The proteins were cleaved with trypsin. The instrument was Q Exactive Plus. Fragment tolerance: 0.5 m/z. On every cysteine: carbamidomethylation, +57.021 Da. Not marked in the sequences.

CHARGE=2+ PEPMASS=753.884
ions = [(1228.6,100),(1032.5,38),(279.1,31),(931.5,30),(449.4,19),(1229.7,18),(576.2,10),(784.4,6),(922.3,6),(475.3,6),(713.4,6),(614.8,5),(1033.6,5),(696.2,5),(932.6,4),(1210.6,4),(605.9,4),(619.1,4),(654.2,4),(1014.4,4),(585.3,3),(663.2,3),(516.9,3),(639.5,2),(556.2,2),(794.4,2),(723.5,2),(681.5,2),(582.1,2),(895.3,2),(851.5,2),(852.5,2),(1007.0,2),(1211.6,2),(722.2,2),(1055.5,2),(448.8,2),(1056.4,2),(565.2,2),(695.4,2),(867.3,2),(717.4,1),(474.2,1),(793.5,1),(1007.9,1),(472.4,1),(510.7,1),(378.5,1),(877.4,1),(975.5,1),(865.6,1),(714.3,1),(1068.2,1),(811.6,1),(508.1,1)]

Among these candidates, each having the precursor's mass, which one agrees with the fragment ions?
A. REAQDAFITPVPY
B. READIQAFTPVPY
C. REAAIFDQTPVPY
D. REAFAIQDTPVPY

B, peptide READIQAFTPVPY.

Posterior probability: 0.99
Fragment assignments:
ion	m/z
y2	279.1
y4	475.3
b9++	516.9
y5	576.2
b5	585.3
b11++	614.8
b6	713.4
b6 isotope	714.3
b7	784.4
y7	794.4
y8	922.3
b8	931.5
b8 isotope	932.6
b9-H2O	1014.4
b9	1032.5
b9 isotope	1033.6
b11-H2O	1210.6
b11	1228.6
b11 isotope	1229.7